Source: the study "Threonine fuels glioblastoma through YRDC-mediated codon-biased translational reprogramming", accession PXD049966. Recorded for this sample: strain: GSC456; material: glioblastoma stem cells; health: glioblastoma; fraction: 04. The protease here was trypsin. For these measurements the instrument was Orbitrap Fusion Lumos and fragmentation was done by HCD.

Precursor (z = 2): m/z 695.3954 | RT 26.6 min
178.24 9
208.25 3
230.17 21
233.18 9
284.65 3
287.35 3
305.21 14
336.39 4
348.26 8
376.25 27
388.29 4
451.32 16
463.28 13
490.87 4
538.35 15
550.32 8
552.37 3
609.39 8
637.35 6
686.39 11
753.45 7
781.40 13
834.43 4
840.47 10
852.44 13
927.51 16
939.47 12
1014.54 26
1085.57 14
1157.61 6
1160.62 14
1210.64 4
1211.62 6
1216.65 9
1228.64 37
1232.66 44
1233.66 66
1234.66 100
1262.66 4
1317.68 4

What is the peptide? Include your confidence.
(tmtpro)-ASSSGSASK(tmtpro), 99%

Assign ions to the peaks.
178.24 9 n/a
208.25 3 n/a
230.17 21 n/a
233.18 9 n/a
284.65 3 n/a
287.35 3 n/a
305.21 14 intact tag
336.39 4 n/a
348.26 8 a1
376.25 27 b1
388.29 4 n/a
451.32 16 y1
463.28 13 b2
490.87 4 n/a
538.35 15 y2
550.32 8 b3
552.37 3 n/a
609.39 8 y3
637.35 6 b4
686.39 11 precursor-H2O^2
753.45 7 y5
781.40 13 b6
834.43 4 b7-H2O
840.47 10 y6
852.44 13 b7
927.51 16 y7
939.47 12 b8
1014.54 26 y8
1085.57 14 n/a
1157.61 6 n/a
1160.62 14 n/a
1210.64 4 n/a
1211.62 6 n/a
1216.65 9 n/a
1228.64 37 n/a
1232.66 44 n/a
1233.66 66 n/a
1234.66 100 n/a
1262.66 4 n/a
1317.68 4 n/a

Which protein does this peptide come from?
Microtubule-associated protein RP/EB family member 2 (MAPRE2, Q15555), residues 227 to 235.